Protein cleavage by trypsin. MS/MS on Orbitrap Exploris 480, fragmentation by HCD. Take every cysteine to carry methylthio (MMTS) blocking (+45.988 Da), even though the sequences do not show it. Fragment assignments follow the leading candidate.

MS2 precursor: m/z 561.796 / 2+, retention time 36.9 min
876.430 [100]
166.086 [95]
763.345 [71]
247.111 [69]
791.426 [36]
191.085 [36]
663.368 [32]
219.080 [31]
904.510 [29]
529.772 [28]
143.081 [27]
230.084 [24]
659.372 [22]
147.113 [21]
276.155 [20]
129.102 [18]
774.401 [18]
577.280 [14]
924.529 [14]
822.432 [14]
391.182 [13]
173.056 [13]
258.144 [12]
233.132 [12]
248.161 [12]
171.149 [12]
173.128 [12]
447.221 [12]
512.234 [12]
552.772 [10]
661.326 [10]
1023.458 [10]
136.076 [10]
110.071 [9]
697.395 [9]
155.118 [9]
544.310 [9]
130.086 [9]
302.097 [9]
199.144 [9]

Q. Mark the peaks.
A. 147.113 is y1 +K | 248.161 is y2 +T | 663.368 is y6 | 791.426 is y7 +Q | 904.510 is y8 +I | 219.080 is b2 +SM | 129.102 is y1-H2O | 130.086 is y1-NH3 | 774.401 is y7-NH3 | 191.085 is a2

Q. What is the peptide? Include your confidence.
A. SMIQSNTLTK
Assignment confidence: 0.99

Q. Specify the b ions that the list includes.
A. b2.

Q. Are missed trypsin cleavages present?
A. There are none.

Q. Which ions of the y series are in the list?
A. y1, y2, y6, y7 and y8.

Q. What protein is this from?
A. Serine/threonine-protein kinase MRCK beta (Cdc42bpb, Q7TT49), residues 417 to 426.